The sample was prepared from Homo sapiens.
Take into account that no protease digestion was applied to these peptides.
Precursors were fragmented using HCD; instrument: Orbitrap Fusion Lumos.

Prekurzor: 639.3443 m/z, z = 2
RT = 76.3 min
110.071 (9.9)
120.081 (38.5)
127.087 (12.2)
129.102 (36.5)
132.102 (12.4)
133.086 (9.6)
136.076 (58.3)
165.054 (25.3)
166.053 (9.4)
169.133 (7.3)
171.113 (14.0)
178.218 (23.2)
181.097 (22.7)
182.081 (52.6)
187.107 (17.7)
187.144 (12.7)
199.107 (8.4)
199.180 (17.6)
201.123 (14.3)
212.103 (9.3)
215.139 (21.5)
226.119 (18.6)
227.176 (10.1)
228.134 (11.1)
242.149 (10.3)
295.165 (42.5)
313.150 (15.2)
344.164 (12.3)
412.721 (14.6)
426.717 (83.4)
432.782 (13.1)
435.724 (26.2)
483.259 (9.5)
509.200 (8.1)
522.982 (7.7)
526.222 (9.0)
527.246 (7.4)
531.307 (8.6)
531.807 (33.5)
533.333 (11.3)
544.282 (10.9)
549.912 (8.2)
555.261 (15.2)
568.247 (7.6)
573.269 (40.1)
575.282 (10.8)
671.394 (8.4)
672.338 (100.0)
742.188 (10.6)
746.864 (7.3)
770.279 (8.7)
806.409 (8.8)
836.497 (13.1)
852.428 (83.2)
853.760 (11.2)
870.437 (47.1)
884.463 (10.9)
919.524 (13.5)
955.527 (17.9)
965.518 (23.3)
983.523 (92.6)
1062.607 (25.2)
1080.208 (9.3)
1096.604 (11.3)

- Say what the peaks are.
  y_1 182.08; y_2 295.17; b_5 544.28; b_6 672.34; b_8 870.44; b_9 983.52; b_10 1096.60; b_8-H2O 852.43; b_9-CH4SO 919.52; b_9-H2O 965.52; a_2 169.13; a_9 955.53; internal PVM(ox) 344.16; internal PVM(ox)TQ 573.27; imm(Y) 136.08

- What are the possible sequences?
  VPVM(ox)TQPTLIY
Match confidence: very strong
Next best: none in contention

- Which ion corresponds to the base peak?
  It is b_6 at m/z 672.338: the first 6 residues (VPVMTQ), charge 1+.

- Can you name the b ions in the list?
  b5, b6, b8, b9 and b10.